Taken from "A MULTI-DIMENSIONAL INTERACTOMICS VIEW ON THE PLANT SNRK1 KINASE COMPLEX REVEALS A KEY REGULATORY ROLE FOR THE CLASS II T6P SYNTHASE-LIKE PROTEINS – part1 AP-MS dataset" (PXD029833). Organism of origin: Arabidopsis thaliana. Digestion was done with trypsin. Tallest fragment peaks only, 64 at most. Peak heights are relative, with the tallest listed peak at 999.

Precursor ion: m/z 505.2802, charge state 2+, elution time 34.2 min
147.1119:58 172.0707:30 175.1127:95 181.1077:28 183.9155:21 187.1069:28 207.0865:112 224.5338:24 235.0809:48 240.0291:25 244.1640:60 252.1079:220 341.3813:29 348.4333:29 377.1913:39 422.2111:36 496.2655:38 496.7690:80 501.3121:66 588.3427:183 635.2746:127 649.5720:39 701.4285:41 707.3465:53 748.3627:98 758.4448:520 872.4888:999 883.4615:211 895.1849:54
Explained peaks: y5 (501.3121); y6 (588.3427); y7 (701.4285); y8 (758.4448); y9 (872.4888); b2 (252.1079); b4 (422.2111); b2-NH3 (235.0809); parent-H2O(2+) (496.2655); parent-NH3(2+) (496.7690); int NG (172.0707)
Likeliest peptide: HNGLSLVGGR
Probability correct: 0.99
Mods: none; Calculated mass: 1008.5465 Da; Explained intensity: 67%; Bonds covered: 5 of 9; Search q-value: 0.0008; Neutral mass: 1008.546 Da